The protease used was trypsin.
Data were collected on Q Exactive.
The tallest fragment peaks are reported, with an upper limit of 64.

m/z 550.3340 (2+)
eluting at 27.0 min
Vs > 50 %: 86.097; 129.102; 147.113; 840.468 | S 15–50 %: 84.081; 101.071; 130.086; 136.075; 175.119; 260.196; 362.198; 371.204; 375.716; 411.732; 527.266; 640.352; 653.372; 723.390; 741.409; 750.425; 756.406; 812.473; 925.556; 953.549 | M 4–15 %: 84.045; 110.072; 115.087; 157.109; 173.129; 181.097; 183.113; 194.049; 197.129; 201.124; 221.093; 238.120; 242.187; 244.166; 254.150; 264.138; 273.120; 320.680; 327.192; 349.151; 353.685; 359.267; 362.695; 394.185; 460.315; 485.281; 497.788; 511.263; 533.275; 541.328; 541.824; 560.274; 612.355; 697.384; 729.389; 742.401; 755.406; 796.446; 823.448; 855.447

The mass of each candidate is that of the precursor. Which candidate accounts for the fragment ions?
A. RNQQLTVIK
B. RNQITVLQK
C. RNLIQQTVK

(A)
Ion types: b and y; matched: 11 for A, 3 for B and 2 for C.

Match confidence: 0.99
Interpreted peaks:
mz,ion
840.468,b7
86.097,imm L/I
147.113,y1
129.102,y1-H2O
953.549,b8
362.198,b6-H2O^2
260.196,y2
812.473,a7
130.086,y1-NH3
925.556,y8-H2O
84.081,imm K-NH3
371.204,b6^2
723.390,b6-H2O
101.071,imm Q
640.352,b5
411.732,b7-H2O^2
527.266,b4
84.045,imm Q-NH3
541.824,p-NH3^2
362.695,b6-NH3^2
320.680,b5^2
242.187,y2-H2O
359.267,y3
264.138,b4^2
201.124,int. TV
541.328,p-H2O^2
173.129,int. TV-CO
183.113,int. TV-H2O
612.355,a5
460.315,y4
823.448,b7-NH3
Another precursor seems to contribute: YGQPPAPVNR [z=2] - y1 175.119, b2 221.093, b3 349.151, y4 485.281, y6 653.372, y7 750.425